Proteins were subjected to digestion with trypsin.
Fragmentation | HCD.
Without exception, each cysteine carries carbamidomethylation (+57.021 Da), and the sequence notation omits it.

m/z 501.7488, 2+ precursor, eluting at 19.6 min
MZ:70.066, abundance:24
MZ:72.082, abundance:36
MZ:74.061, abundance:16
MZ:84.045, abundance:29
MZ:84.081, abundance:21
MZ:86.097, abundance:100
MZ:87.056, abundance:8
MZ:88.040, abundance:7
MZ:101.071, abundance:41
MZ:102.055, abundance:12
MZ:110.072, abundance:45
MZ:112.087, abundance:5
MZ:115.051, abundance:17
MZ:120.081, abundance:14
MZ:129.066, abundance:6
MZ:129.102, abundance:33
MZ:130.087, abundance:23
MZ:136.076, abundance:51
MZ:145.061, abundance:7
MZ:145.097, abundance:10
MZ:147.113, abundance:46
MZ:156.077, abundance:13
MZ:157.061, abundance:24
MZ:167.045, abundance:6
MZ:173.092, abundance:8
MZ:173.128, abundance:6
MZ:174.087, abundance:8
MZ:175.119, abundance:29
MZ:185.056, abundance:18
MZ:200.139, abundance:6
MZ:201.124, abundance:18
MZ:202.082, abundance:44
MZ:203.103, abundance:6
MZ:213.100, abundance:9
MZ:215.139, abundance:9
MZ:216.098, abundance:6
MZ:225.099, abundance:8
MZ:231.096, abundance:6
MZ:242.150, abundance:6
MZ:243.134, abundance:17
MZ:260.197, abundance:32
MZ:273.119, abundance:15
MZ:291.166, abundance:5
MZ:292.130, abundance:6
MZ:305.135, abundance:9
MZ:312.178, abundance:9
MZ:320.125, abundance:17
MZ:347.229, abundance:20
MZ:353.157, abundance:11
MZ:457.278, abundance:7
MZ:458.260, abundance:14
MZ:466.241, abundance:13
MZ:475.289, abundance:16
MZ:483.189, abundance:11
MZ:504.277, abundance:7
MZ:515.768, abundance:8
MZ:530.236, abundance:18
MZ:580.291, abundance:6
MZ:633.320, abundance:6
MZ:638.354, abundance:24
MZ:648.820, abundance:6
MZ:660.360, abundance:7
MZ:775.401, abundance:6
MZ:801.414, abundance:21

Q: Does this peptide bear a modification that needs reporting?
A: No, there is none to report.

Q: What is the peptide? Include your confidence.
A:
1. SNYYQSIK - 99%

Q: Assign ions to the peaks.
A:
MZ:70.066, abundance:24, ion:unknown
MZ:72.082, abundance:36, ion:unknown
MZ:74.061, abundance:16, ion:unknown
MZ:84.045, abundance:29, ion:imm Q-NH3
MZ:84.081, abundance:21, ion:imm K-NH3
MZ:86.097, abundance:100, ion:imm L/I
MZ:87.056, abundance:8, ion:imm N
MZ:88.040, abundance:7, ion:unknown
MZ:101.071, abundance:41, ion:imm Q
MZ:102.055, abundance:12, ion:unknown
MZ:110.072, abundance:45, ion:unknown
MZ:112.087, abundance:5, ion:unknown
MZ:115.051, abundance:17, ion:unknown
MZ:120.081, abundance:14, ion:unknown
MZ:129.066, abundance:6, ion:unknown
MZ:129.102, abundance:33, ion:y1-H2O
MZ:130.087, abundance:23, ion:y1-NH3
MZ:136.076, abundance:51, ion:imm Y
MZ:145.061, abundance:7, ion:unknown
MZ:145.097, abundance:10, ion:unknown
MZ:147.113, abundance:46, ion:y1
MZ:156.077, abundance:13, ion:unknown
MZ:157.061, abundance:24, ion:unknown
MZ:167.045, abundance:6, ion:unknown
MZ:173.092, abundance:8, ion:unknown
MZ:173.128, abundance:6, ion:unknown
MZ:174.087, abundance:8, ion:a2
MZ:175.119, abundance:29, ion:unknown
MZ:185.056, abundance:18, ion:b2-NH3
MZ:200.139, abundance:6, ion:unknown
MZ:201.124, abundance:18, ion:unknown
MZ:202.082, abundance:44, ion:b2
MZ:203.103, abundance:6, ion:unknown
MZ:213.100, abundance:9, ion:unknown
MZ:215.139, abundance:9, ion:unknown
MZ:216.098, abundance:6, ion:unknown
MZ:225.099, abundance:8, ion:unknown
MZ:231.096, abundance:6, ion:unknown
MZ:242.150, abundance:6, ion:unknown
MZ:243.134, abundance:17, ion:unknown
MZ:260.197, abundance:32, ion:y2
MZ:273.119, abundance:15, ion:unknown
MZ:291.166, abundance:5, ion:unknown
MZ:292.130, abundance:6, ion:unknown
MZ:305.135, abundance:9, ion:unknown
MZ:312.178, abundance:9, ion:unknown
MZ:320.125, abundance:17, ion:unknown
MZ:347.229, abundance:20, ion:y3
MZ:353.157, abundance:11, ion:unknown
MZ:457.278, abundance:7, ion:y4-H2O
MZ:458.260, abundance:14, ion:y4-NH3
MZ:466.241, abundance:13, ion:unknown
MZ:475.289, abundance:16, ion:y4
MZ:483.189, abundance:11, ion:unknown
MZ:504.277, abundance:7, ion:unknown
MZ:515.768, abundance:8, ion:unknown
MZ:530.236, abundance:18, ion:unknown
MZ:580.291, abundance:6, ion:unknown
MZ:633.320, abundance:6, ion:unknown
MZ:638.354, abundance:24, ion:y5
MZ:648.820, abundance:6, ion:unknown
MZ:660.360, abundance:7, ion:unknown
MZ:775.401, abundance:6, ion:unknown
MZ:801.414, abundance:21, ion:y6

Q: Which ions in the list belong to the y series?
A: y1, y2, y3, y4, y5 and y6.

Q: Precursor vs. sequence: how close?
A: Theoretical m/z 501.7482; mass error +1.2 ppm.